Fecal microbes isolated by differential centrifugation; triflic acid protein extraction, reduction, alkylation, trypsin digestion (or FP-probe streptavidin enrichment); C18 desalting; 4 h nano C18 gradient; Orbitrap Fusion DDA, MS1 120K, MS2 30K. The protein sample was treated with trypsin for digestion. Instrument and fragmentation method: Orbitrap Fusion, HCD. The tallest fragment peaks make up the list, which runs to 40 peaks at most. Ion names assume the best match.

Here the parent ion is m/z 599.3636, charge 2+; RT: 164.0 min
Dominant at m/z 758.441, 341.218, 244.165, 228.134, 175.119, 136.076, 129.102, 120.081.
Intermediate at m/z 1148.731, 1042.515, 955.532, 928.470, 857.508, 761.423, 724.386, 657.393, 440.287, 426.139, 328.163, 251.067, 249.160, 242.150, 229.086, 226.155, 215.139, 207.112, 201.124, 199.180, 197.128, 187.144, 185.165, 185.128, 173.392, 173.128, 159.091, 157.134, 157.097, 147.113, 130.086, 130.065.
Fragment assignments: 228.134 = b2, 129.102 = a1, 244.165 = y2, 341.218 = b3, 758.441 = y8, 157.097 = b1, 857.508 = y9, 147.113 = y1, 440.287 = b4, 657.393 = y7, 201.124 = VT internal, 197.128 = VP internal, 185.128 = AL internal, 130.086 = y1-NH3, 157.134 = AL-CO internal, 173.128 = VT-CO internal, 226.155 = y2-H2O
Likeliest peptide: [+43.0058]-IALVTSGGIVPK
Confidence: 0.90
PTMs: carbamylation on the N-terminus; Formula: C54H96N14O16; Precursor error: -0.2 ppm; Matched intensity: 57%; Bonds covered: 7 of 11; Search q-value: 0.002; Observed mass: 1196.713 Da; Order not fixed by the main ion series: S6-V10